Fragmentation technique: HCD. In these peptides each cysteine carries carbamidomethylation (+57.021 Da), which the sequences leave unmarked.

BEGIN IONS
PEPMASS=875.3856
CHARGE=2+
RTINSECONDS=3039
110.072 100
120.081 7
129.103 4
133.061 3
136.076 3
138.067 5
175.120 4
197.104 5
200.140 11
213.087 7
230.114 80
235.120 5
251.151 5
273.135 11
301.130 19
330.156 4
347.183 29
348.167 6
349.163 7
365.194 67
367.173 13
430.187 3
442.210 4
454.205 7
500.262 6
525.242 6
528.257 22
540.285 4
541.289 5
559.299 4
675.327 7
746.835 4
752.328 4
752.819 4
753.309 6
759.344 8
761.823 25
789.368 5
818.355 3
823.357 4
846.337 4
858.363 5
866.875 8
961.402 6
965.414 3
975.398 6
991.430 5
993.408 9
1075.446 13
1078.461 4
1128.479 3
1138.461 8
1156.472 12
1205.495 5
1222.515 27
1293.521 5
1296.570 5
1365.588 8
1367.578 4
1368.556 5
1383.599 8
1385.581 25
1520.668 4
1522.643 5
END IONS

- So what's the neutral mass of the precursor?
  Applying (m/z − 1.00728) × 2 yields 1748.757 Da.

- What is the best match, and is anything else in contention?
  NLHYFNSDSFASHPN [99%]

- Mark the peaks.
  - imm(H), 110.072
- imm(F), 120.081
- y1, 133.061
- imm(Y), 136.076
- a2, 200.140
- y2-NH3, 213.087
- y2, 230.114
- int. HP, 235.120
- int. LH, 251.151
- int. HY-CO, 273.135
- int. HY, 301.130
- b3-H2O, 347.183
- b3-NH3, 348.167
- y3-H2O, 349.163
- b3, 365.194
- y3, 367.173
- b7-NH3²⁺, 430.187
- y4, 454.205
- a4, 500.262
- y5, 525.242
- b4, 528.257
- b5, 675.327
- y13-H2O²⁺, 752.819
- y13-NH3²⁺, 753.309
- y7, 759.344
- y13²⁺, 761.823
- b6, 789.368
- precursor-NH3²⁺, 866.875
- y9, 961.402
- b8, 991.430
- y10, 1075.446
- b9, 1078.461
- y11-NH3, 1205.495
- y11, 1222.515
- b11, 1296.570
- b12-H2O, 1365.588
- y12-H2O, 1367.578
- y12-NH3, 1368.556
- b12, 1383.599
- y12, 1385.581
- b13, 1520.668
- y13, 1522.643

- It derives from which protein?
  Aldo-keto reductase family 1 member C3 (AKR1C3, P42330), residues 302 to 316.